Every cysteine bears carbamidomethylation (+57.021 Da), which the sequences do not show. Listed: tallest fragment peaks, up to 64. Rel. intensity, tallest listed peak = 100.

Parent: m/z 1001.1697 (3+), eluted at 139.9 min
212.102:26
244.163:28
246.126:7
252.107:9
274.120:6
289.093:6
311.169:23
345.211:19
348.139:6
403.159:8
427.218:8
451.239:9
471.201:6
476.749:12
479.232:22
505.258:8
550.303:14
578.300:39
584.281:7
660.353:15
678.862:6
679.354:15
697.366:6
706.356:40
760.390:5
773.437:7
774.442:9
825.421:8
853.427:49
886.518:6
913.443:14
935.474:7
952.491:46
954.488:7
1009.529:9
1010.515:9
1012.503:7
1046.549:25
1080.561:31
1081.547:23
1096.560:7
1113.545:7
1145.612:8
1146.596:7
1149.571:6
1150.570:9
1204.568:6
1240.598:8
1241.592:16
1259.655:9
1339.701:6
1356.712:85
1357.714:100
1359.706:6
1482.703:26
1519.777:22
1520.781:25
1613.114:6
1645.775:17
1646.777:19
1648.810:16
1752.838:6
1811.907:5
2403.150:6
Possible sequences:
* HNNLVQFVGACLEYPNVCLLSEVTPK | 99%
Molecular formula: C133H209N35O40S2
Theoretical neutral mass: 3000.4837 Da
Share of listed intensity explained: 82%
Backbone bonds with an ion: 20 of 25
From protein: Guanylate cyclase (MEDL_20073, A0A8S3RGD5)
Species: Mytilus edulis
Observed mass: 3000.487 Da
Stretches of unproven order: H1-N2, N3-L4, S21-V23, P25-K26
Fragment assignments: 1357.714 = y12 13C | 1356.712 = y12 | 853.427 = b7 | 952.491 = b8 | 706.356 = b6 | 578.300 = b5 | 1080.561 = b10 | 244.163 = y2 | 1482.703 = b13 | 212.102 = internal PN | 1520.781 = y13 13C | 1046.549 = y9 | 311.169 = internal PNV | 1519.777 = y13 | 479.232 = b4 | 345.211 = y3 | 1646.777 = b14 13C | 1645.775 = b14 | 1648.810 = y14 | 660.353 = y6 | 550.303 = a5 | 476.749 = b8^2 | 451.239 = a4 | 1009.529 = b9 | 252.107 = b2 | 1259.655 = y11 | 1240.598 = b11 | 427.218 = b7^2 | 505.258 = b9^2 | 1145.612 = y10 | 773.437 = y7 | 246.126 = internal CL-CO | 935.474 = b8-NH3 | 584.281 = internal PNVCL | 471.201 = internal PNVC | 697.366 = internal PNVCLL | 289.093 = internal GAC | 678.862 = y12^2 | 1339.701 = y12-NH3 | 348.139 = b3-H2O | 274.120 = internal CL | 886.518 = y8 | 760.390 = y13^2

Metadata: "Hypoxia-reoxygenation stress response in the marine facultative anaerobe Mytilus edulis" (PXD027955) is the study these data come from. Sample source (organism): Mytilus edulis. Conditions of this sample: material: digestive gland mitochondria; extract: phosphoprotein enrichment; treatment: hypoxia-reoxygenation (10 min anoxia, 15 min reoxygenation). For digestion, trypsin was used. Note that the instrument was Q Exactive.